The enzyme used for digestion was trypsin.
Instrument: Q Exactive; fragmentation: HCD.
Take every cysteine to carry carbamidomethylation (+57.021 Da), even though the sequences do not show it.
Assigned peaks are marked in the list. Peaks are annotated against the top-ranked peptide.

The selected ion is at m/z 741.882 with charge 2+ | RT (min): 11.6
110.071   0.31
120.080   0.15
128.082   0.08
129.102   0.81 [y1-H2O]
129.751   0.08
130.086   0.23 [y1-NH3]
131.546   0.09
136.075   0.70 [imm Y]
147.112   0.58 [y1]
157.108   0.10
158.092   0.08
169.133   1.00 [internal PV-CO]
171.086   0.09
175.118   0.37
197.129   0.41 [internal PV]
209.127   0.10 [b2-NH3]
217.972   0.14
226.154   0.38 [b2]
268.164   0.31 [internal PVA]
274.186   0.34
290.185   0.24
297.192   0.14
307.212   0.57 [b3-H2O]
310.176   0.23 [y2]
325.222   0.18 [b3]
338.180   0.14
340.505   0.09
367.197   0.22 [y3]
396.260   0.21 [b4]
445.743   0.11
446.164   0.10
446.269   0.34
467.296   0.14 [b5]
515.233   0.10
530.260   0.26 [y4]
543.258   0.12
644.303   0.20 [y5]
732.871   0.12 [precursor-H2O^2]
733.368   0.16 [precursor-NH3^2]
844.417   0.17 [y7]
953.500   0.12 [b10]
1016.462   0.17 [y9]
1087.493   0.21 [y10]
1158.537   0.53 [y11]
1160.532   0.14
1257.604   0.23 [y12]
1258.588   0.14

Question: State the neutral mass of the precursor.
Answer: Subtract 1.00728 from the m/z and multiply the result by 2: 1481.749 Da.

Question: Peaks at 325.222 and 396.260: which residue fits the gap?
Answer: Spacing 71.038 -> alanine (A), residue mass 71.037.

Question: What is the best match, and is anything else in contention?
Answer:
1) KPVAAGDSLNYGYK [95%]

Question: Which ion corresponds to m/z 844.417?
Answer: The peak at m/z 844.417 belongs to y7, i.e. the last 7 residues (SLNYGYK), charge 1+.